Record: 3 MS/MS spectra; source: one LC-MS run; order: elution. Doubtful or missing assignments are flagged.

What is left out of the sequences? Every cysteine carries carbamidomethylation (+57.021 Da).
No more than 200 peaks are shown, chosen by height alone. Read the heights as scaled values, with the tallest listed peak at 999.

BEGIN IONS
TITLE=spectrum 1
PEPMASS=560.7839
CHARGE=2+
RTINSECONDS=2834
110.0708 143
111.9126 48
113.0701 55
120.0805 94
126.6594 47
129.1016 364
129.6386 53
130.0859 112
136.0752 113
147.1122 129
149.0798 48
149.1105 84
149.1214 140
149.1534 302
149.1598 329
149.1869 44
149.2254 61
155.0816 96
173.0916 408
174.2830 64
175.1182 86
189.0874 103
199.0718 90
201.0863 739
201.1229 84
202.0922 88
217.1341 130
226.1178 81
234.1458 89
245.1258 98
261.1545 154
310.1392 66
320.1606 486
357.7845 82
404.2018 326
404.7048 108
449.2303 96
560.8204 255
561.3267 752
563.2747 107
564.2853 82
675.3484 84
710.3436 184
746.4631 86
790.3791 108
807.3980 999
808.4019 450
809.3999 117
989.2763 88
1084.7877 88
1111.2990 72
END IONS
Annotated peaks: y1 +K (147.11) | y2 +N (261.15) | y4 +ST (449.23) | y5 +N (563.27) | y6 +F (710.34) | y7 +P (807.40) | y7++ (404.20) | b2 +AE (201.09) | y1-H2O (129.10) | y1-NH3 (130.09) | a2 (173.09) | int(ST) (189.09) | int(PF-CO) (217.13) | int(PF) (245.13) | imm. F (120.08) | b2 13C (202.09) | y7++ 13C (404.70) | y7 13C (808.40) | y7 13C2 (809.40)
Proposed sequence: AEIPFNSTNK (confidence 99%)

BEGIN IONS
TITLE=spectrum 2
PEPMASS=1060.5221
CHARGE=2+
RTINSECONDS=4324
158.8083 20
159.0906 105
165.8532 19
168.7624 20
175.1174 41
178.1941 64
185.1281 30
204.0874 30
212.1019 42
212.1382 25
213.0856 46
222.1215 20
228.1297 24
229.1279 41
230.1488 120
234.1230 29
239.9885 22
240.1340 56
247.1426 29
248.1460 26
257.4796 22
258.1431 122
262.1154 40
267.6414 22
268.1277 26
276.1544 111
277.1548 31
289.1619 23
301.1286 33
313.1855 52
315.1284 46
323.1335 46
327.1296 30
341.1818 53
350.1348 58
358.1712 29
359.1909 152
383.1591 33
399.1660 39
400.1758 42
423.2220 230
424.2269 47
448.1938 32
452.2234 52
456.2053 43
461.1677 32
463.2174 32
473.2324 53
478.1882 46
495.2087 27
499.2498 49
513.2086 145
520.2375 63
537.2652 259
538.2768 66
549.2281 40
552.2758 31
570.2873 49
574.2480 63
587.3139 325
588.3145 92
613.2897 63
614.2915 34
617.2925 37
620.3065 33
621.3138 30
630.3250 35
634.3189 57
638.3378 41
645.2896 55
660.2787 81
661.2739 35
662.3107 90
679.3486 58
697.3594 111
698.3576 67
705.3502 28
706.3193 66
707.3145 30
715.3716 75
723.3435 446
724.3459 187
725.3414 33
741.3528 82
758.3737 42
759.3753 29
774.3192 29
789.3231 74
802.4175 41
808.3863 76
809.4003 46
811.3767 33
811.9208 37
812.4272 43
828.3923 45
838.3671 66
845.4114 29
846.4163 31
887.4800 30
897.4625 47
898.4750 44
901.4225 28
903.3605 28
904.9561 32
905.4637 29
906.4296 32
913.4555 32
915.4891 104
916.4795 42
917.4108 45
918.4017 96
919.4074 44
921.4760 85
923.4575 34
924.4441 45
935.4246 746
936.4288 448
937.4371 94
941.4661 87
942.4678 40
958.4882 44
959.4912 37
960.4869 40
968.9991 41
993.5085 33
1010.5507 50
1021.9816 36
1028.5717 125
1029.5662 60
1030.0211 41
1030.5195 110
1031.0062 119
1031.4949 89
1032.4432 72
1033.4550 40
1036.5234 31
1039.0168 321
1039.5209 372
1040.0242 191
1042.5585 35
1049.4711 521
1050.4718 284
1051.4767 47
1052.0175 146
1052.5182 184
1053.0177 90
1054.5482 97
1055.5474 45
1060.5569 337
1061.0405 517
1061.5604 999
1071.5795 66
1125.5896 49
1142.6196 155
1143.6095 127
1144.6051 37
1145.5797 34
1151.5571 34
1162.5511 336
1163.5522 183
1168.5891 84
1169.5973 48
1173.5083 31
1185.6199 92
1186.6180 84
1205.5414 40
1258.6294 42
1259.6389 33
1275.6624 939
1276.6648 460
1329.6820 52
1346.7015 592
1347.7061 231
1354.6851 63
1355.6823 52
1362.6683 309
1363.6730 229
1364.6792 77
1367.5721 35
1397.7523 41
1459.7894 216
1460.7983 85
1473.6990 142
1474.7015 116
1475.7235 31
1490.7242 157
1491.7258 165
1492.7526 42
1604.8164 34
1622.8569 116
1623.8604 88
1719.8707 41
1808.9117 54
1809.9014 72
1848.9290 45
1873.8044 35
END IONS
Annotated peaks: y2 +EK (276.15) | y3 +F (423.22) | y4 +N (537.27) | y5 +W (723.34) | y6 +D (838.37) | y7 +P (935.42) | y8 +N (1049.47) | y9 +I (1162.55) | y11 +SI (1362.67) | y12 +Q (1490.72) | b2 +TK (230.15) | b3 +E (359.19) | b4 +N (473.23) | b5 +R(+0.98) (630.33) | b6 +Q (758.37) | b7 +S (845.41) | b8 +I (958.49) | b9 +I (1071.58) | b10 +N (1185.62) | y2-H2O (258.14) | y4-NH3 (520.24) | y5-NH3 (706.32) | y7-H2O (917.41) | y7-NH3 (918.40) | y8-NH3 (1032.44) | y12-NH3 (1473.70) | b2-H2O (212.14) | b3-H2O (341.18) | b4-NH3 (456.21) | b5-NH3 (613.29) | b6-NH3 (741.35) | b7-NH3 (828.39) | b8-NH3 (941.47) | b9-NH3 (1054.55) | b10-NH3 (1168.59) | parent-NH3++ (1052.02) | int(NP) (212.10) | int(PD) (213.09) | int(NF-CO) (234.12) | int(NF) (262.12) | int(WN) (301.13) | int(NPD) (327.13) | int(PDW) (399.17) | int(WNF) (448.19) | int(NPDW) (513.21) | int(PDWNF) (660.28) | int(PDWNFE) (789.32) | imm. W (159.09) | y2 13C (277.15) | y3 13C (424.23) | b5-NH3 13C (614.29) | y5 13C (724.35) | b6 13C (759.38) | b7 13C (846.42) | y7-NH3 13C (919.41) | y7 13C (936.43) | y7 13C2 (937.44) | b8-NH3 13C (942.47) | b8 13C (959.49) | b8 13C2 (960.49) | y8-NH3 13C (1033.46) | y8 13C (1050.47) | y8 13C2 (1051.48) | parent-NH3++ 13C (1052.52) | parent-NH3++ 13C2 (1053.02) | b9-NH3 13C (1055.55) | y9 13C (1163.55) | b10-NH3 13C (1169.60) | b10 13C (1186.62) | y11 13C (1363.67) | y11 13C2 (1364.68) | y12-NH3 13C (1474.70) | y12 13C (1491.73)
Proposed sequence: TKENR(+0.98)QSIINPDWNFEK (confidence 90%)

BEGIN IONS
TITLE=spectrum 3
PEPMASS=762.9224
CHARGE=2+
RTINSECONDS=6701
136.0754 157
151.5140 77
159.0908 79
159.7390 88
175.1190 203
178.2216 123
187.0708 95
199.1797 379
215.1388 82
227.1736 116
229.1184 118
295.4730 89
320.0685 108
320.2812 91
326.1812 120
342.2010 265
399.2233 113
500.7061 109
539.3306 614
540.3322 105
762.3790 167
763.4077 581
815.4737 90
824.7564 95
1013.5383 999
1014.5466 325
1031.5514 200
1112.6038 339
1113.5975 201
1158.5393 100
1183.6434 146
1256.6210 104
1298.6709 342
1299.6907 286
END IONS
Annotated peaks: y1 +R (175.12) | y5 (539.33) | y7 +YI (815.47) | y9 +D(-18.01)T (1013.54) | y10 +V (1112.60) | y11 +A (1183.64) | y12 +D (1298.67) | b2 +LL (227.17) | b3 +D (342.20) | y3-NH3 (326.18) | a2 (199.18) | int(DA) (187.07) | int(LD) (229.12) | int(LDAV) (399.22) | imm. Y (136.08) | y5 13C (540.33) | y9 13C (1014.55) | y10 13C (1113.60)
Proposed sequence: LLDAVD(-18.01)TYIPVPAR (confidence 55%); else LLDAVDT(-18.01)YIPVPAR (confidence 35%)
The fragments leave the site open.

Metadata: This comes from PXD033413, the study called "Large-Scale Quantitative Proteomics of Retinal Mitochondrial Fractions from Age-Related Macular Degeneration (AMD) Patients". The sample under study is from Homo sapiens. Conditions of this sample: material: retinal pigment epithelium, organelle-enriched fraction; clinical group: early AMD (Minnesota Grading System stage 2). Digestion was done with trypsin. Note that the instrument was Orbitrap Fusion Lumos.